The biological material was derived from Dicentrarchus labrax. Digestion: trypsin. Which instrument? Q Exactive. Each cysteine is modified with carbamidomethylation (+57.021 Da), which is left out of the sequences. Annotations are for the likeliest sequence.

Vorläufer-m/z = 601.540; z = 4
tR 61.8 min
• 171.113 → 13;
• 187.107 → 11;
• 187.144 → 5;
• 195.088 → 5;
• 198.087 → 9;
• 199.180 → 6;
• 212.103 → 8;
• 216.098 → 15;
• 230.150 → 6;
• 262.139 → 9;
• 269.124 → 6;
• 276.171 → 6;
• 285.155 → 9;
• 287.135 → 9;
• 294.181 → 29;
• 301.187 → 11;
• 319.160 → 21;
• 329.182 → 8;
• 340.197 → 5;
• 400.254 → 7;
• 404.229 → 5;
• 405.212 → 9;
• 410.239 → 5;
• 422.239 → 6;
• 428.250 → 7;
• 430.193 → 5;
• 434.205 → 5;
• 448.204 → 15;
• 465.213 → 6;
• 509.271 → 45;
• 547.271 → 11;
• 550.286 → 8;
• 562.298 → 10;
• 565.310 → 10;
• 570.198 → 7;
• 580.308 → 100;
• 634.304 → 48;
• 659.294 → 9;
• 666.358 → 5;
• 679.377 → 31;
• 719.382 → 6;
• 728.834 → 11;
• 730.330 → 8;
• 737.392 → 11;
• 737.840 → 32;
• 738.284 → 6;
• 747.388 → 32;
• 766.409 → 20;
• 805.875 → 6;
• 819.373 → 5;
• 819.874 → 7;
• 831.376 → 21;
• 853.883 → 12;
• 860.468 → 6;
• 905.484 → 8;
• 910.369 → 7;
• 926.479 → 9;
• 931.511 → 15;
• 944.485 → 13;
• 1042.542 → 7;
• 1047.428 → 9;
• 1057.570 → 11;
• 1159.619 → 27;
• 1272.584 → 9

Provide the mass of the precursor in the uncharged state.
2402.131 Da [(m/z − 1.00728) × 4].

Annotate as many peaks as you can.
y5 (580.31); y4 (509.27); b15++ (737.84); y6 (679.38); y2 (294.18); y7 (766.41); b3 (216.10); internal GL (171.11); b17-H2O++ (853.88); a4 (301.19); b8 (737.39); internal SV (187.11); b15-H2O++ (728.83); b6 (565.31); y5-H2O (562.30); internal ASQ (287.14); y3-NH3 (405.21); b3-H2O (198.09); b12++ (550.29); b4 (329.18); b10 (905.48); b11 (1042.54); b5 (428.25); b16++ isotope (819.87); a5 (400.25); internal ASQ-H2O (269.12); y3 (422.24); y2-H2O (276.17); b8-H2O (719.38); internal ASQF (434.21); b5-H2O (410.24); b7 (666.36); y3-H2O (404.23); internal HG (195.09); b16++ (819.37)

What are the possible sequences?
GTGLVHTAPAHGMEDYSVASQFK
Confidence in the match: high, 99%

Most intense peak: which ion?
m/z 580.308 is identified as y5, representing the last 5 residues (ASQFK), charge 1+.

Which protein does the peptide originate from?
Isoleucine--tRNA ligase, mitochondrial (iars2, A0A8C4GS66), residues 387 to 409.